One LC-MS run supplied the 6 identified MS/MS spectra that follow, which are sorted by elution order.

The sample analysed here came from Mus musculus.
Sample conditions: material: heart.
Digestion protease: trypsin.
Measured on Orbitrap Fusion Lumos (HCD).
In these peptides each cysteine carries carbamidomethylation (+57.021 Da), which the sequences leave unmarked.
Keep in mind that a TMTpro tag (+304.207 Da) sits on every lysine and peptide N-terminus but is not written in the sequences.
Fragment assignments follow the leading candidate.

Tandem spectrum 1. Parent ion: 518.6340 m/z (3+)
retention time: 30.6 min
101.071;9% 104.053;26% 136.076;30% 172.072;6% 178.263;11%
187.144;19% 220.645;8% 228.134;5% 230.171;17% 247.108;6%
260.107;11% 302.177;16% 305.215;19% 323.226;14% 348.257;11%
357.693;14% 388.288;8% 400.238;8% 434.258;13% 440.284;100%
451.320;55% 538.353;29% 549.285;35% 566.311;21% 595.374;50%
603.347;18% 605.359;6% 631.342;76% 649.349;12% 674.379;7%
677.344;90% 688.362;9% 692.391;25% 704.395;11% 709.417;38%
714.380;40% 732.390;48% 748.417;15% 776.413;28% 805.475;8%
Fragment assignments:
  451.32 y1 +K
  538.35 y2 +S
  595.37 y3 +G
  709.42 y4 +N
  631.34 b2 +YY
  732.39 b3 +T
  692.39 y4-NH3
  805.48 y5-NH3
  714.38 b3-H2O
  440.28 a1
  603.35 a2
  704.40 a3
  172.07 internal-NG
  228.13 internal-LN
  136.08 imm(Y)
  305.22 tag ion
Best hit: YYTLNGSK
P(correct): 0.99
Modified residues: only the fixed ones
Elemental formula: C59[13C]14H114N12[15N]4O20
Monoisotopic mass: 1552.8746 Da
Cleavages seen: 6 of 7
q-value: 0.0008

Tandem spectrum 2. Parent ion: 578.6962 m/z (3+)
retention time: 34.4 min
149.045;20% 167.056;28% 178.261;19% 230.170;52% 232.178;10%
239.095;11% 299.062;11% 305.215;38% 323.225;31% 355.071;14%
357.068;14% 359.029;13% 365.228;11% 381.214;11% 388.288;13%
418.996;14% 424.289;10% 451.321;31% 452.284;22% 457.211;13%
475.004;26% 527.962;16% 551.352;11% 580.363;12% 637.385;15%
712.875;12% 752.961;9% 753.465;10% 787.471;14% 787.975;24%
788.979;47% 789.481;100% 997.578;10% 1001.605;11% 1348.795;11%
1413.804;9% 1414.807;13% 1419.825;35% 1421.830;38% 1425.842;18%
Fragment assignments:
  451.32 y1 +K
  580.36 y2 +E
  637.39 y3 +G
  452.28 b1 +F
  551.35 b2 +V
  424.29 a1
  305.22 tag ion
Best hit: FVNKGEK
P(correct): 0.90
Modified residues: only the fixed ones
Elemental formula: C61[13C]21H135N13[15N]6O20
Monoisotopic mass: 1733.0657 Da
Cleavages seen: 5 of 6
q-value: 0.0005

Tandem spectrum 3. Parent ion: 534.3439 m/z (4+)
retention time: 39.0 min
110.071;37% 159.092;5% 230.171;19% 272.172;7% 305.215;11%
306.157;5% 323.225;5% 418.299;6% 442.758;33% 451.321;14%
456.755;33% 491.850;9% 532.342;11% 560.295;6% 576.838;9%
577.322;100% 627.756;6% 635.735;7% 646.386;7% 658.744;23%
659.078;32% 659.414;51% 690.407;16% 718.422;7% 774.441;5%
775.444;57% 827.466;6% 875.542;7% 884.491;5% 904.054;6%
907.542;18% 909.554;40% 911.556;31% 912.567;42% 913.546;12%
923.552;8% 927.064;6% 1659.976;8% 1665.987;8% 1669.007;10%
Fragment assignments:
  451.32 y1 +K
  491.85 y3^2+ +KV
  576.84 b4^2+
  159.09 imm(W)
  305.22 tag ion
Best hit: NKWDKVK
P(correct): 0.90
Modified residues: only the fixed ones
Elemental formula: C74[13C]28H168N16[15N]8O23
Monoisotopic mass: 2133.3416 Da
Cleavages seen: 2 of 6
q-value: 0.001

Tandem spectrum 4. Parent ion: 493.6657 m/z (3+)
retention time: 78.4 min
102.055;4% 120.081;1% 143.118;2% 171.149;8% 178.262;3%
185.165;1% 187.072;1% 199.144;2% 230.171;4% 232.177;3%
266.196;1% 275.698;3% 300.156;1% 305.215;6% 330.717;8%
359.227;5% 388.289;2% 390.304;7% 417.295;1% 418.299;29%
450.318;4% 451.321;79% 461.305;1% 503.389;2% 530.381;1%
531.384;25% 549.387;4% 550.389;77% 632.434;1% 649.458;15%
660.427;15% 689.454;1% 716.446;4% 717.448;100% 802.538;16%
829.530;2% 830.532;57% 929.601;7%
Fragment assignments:
  451.32 y1 +K
  550.39 y2 +V
  275.70 y2^2+
  649.46 y3 +V
  418.30 b1 +L
  531.38 b2 +I
  660.43 b3 +E
  717.45 b4 +G
  830.53 b5 +L
  929.60 b6 +V
  802.54 y5-NH3
  390.30 a1
  503.39 a2
  632.43 a3
  689.45 a4
  171.15 internal-VV-CO
  187.07 internal-EG
  199.14 internal-VV
  300.16 internal-IEG
  102.06 imm(E)
  305.22 tag ion
Best hit: LIEGLVVK
P(correct): 0.99
Modified residues: only the fixed ones
Elemental formula: C57[13C]14H125N11[15N]4O17
Monoisotopic mass: 1477.9729 Da
Cleavages seen: 7 of 7
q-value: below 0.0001

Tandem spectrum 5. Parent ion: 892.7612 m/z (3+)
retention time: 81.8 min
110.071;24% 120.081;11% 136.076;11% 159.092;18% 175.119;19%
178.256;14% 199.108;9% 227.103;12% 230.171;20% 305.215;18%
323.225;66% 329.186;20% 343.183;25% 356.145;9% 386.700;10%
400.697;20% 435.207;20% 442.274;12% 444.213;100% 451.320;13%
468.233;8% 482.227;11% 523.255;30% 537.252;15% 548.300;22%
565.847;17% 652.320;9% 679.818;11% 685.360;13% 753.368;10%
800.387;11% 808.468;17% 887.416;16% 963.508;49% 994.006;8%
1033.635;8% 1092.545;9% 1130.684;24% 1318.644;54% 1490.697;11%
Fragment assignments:
  175.12 y1 +R
  652.32 y5
  753.37 y6 +T
  963.51 y8 +PL
  1092.55 y9 +E
  1318.64 y11 +PE
  1490.70 y13 +GD
  548.30 b3 +EGG
  685.36 b4 +H
  343.18 b4^2+
  386.70 b5^2+ +S
  887.42 b6 +D
  444.21 b6^2+
  537.25 b7^2+ +W
  679.82 b10^2+ +LGD
  435.21 b6-H2O^2+
  199.11 internal-PE-CO
  227.10 internal-PE
  356.15 internal-PEE
  110.07 imm(H)
  120.08 imm(F)
  159.09 imm(W)
  305.22 tag ion
Best hit: EGGHSDWLGDPEEPLTGFSWR
P(correct): 0.99
Modified residues: only the fixed ones
Elemental formula: C114[13C]7H171N29[15N]2O38
Monoisotopic mass: 2675.2577 Da
Cleavages seen: 12 of 20
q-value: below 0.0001

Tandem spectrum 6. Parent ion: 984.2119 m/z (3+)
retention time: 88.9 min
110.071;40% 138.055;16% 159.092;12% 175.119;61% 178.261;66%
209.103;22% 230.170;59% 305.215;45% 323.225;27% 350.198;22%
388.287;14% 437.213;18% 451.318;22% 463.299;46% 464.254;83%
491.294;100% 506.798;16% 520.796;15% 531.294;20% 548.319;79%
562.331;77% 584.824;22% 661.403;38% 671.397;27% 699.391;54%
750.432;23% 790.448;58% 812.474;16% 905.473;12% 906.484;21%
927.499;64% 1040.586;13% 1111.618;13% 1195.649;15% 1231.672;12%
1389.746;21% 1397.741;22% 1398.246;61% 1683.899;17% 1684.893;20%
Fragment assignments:
  175.12 y1 +R
  548.32 y4 +PYL
  661.40 y5 +I
  790.45 y6 +E
  905.47 y7 +D
  1683.90 y11
  491.29 b1 +W
  562.33 b2 +A
  699.39 b3 +H
  350.20 b3^2+
  812.47 b4 +L
  927.50 b5 +D
  464.25 b5^2+
  1040.59 b6 +I
  520.80 b6^2+
  1111.62 b7 +A
  584.82 b8^2+ +G
  531.29 y4-NH3
  463.30 a1
  671.40 a3
  209.10 internal-AH
  437.21 internal-AHLD
  110.07 imm(H)
  159.09 imm(W)
  305.22 tag ion
  1684.89 y11 M+1
Best hit: WAHLDIAGVMTNKDEIPYLR
P(correct): 0.99
Modified residues: only the fixed ones
Elemental formula: C122[13C]14H214N30[15N]4O36S
Monoisotopic mass: 2949.6032 Da
Cleavages seen: 14 of 19
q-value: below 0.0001